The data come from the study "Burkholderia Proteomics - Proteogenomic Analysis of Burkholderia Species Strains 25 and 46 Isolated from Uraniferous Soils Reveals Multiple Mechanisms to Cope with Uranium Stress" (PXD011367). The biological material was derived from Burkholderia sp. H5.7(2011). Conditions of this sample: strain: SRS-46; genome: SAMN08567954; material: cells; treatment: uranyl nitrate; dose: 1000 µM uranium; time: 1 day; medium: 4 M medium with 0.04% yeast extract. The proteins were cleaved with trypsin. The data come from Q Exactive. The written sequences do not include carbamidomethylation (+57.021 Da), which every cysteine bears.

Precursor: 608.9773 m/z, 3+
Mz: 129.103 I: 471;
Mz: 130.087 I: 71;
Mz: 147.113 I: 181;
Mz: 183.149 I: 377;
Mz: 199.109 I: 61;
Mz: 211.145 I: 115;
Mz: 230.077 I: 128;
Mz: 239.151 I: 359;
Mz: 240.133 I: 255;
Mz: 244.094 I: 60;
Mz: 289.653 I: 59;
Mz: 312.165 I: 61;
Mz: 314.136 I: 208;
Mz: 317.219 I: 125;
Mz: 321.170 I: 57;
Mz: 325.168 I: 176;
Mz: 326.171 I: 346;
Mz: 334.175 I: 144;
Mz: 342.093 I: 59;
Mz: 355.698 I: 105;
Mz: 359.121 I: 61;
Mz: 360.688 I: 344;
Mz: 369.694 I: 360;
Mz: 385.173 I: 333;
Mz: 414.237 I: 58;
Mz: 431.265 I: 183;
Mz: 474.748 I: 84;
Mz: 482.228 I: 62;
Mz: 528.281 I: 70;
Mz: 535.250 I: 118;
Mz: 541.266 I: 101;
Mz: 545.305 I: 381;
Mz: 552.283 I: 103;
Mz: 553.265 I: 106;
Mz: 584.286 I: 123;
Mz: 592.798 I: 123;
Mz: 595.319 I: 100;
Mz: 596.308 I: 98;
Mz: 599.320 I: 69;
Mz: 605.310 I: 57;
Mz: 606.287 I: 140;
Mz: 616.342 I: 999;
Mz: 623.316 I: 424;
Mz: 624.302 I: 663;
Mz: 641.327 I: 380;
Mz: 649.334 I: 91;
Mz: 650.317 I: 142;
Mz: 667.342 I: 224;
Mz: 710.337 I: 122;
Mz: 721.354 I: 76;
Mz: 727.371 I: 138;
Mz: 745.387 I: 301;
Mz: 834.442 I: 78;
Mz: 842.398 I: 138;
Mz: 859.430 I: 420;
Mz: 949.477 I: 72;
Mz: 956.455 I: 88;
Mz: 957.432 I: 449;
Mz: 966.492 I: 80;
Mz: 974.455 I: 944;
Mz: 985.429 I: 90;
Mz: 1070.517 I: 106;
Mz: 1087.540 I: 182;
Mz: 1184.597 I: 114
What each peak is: 147.113 -> y1, 317.219 -> y3, 431.265 -> y4, 545.305 -> y5, 616.342 -> y6, 745.387 -> y7, 859.430 -> y8, 974.455 -> y9, 1087.540 -> y10, 1184.597 -> y11, 592.798 -> y11^2+, 641.327 -> b6, 321.170 -> b6^2+, 369.694 -> b7^2+, 966.492 -> b9, 129.103 -> y1-18, 130.087 -> y1-17, 414.237 -> y4-17, 528.281 -> y5-17, 599.320 -> y6-17, 727.371 -> y7-18, 842.398 -> y8-17, 957.432 -> y9-17, 1070.517 -> y10-17, 584.286 -> y11-17^2+, 239.151 -> b2-18, 240.133 -> b2-17, 552.283 -> b5-18, 553.265 -> b5-17, 623.316 -> b6-18, 624.302 -> b6-17, 312.165 -> b6-18^2+, 721.354 -> b7-17, 360.688 -> b7-18^2+, 834.442 -> b8-17, 474.748 -> b9-18^2+, 183.149 -> int PI-28, 199.109 -> int PT, 211.145 -> int PI, 230.077 -> int DN, 244.094 -> int NE, 314.136 -> int PTD, 326.171 -> int PID, 359.121 -> int DNE, 385.173 -> int PTDA, 482.228 -> int PTDAP
Call: QKPTDAPIDNEANNGLK
Match confidence: secure
Modifications: none
Elemental formula: C76H125N23O29
Cleavages seen: 10 of 16
Measured neutral mass: 1823.910 Da